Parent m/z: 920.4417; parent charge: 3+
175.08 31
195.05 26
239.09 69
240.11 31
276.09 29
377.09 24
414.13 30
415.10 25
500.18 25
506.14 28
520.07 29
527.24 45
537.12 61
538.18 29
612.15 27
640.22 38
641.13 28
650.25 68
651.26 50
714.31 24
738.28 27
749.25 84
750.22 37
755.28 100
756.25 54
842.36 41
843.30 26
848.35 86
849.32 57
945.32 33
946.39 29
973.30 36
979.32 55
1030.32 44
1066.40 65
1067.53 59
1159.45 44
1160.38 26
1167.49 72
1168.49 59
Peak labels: y1 = 175.08 | y2 = 276.09 | y3 = 377.09 | b3 = 414.13 | y4-NH3 = 520.07 | b4 = 527.24 | y4 = 537.12 | y4 iso1 = 538.18 | b5 = 640.22 | y5 = 650.25 | b13-NH3 2+ or b13-H2O 2+ = 714.31 | b6-NH3 = 738.28 | y6 = 749.25 | y6 iso1 = 750.22 | b6 = 755.28 | b6 iso1 = 756.25 | b7 = 842.36 | b7 iso1 = 843.30 | y7 = 848.35 | y7 iso1 = 849.32 | b8 = 973.30 | y8 = 979.32 | b9 = 1030.32 | y9 = 1066.40 | b10 = 1159.45 | b10 iso1 = 1160.38 | y10 = 1167.49 | y10 iso1 = 1168.49
Candidates:
#1 RQEIIDSMGENNGFTSMVVLC[Carbamidomethyl]TTR with an M+1 precursor - weak
#2 RQEIIDSMGENN[Deamidated]GFTSMVVLC[Carbamidomethyl]TTR - very weak
Neutral mass: 2758.303 Da (M+1 peak)

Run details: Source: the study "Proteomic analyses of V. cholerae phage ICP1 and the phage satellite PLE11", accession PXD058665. Species in the dataset: Vibrio cholerae O1 biovar El Tor str. N16961 and Vibrio phage ICP1_2006_E. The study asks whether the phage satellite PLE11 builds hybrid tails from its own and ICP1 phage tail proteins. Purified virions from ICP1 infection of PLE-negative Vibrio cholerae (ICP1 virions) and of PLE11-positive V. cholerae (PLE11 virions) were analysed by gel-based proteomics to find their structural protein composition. Peptides were generated by digestion with trypsin. Data were collected with HCD fragmentation on Orbitrap Fusion Lumos. Expect fragment mass errors of up to 0.5 m/z.